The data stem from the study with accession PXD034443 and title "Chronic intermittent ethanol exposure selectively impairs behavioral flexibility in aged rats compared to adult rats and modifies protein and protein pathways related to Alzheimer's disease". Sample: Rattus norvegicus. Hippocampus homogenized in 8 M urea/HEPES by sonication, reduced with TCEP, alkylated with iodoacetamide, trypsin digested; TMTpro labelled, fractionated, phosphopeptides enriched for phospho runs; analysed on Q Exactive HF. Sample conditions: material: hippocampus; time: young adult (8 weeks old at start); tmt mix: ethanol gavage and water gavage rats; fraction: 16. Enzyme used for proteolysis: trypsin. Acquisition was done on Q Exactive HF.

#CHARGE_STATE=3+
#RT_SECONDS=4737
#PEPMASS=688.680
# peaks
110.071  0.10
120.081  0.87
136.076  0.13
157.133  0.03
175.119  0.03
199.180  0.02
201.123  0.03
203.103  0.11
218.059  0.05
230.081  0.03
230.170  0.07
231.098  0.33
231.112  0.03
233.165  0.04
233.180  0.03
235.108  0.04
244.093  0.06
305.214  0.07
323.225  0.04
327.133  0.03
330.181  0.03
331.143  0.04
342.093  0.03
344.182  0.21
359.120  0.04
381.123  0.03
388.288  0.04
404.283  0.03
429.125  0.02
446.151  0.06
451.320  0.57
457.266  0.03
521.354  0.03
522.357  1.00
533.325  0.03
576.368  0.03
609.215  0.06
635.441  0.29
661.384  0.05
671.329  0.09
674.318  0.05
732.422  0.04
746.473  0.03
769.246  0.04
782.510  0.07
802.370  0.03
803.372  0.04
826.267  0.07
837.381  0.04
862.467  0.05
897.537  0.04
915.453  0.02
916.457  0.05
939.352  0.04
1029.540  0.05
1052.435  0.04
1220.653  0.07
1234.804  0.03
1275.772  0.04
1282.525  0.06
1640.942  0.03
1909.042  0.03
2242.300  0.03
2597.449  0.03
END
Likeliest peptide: TELLGC[Carbamidomethyl]YSDQDFLAK[TMTpro]
Reliability: 0.99
Mods: carbamidomethylation on C6 and a TMTpro tag on K15 | Share of listed intensity explained: 71% | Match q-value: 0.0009 | Source protein: Mitoguardin 2 (Miga2, A6JTY1) | Protein positions: 338-352 | Precursor neutral mass: 2063.018 Da | Residues whose order the peaks leave open: T1-E2, G5-C6, S8-Q10
Annotated peaks:
imm. F 120.081
imm. Y 136.076
a2 203.103
int(GC[Carbamidomethyl]) 218.059
b2 231.098
int(DQ) 244.093
cleaved tag 305.214
int(LGC[Carbamidomethyl]) 331.143
b3 344.182
int(DQD) 359.120
int(GC[Carbamidomethyl]Y) 381.123
int(SDQD) 446.151
y1 451.320
b4 457.266
y2 522.357
y3 635.441
b6 674.318
y4 782.510
b7 837.381
y5 897.537
b11 1282.525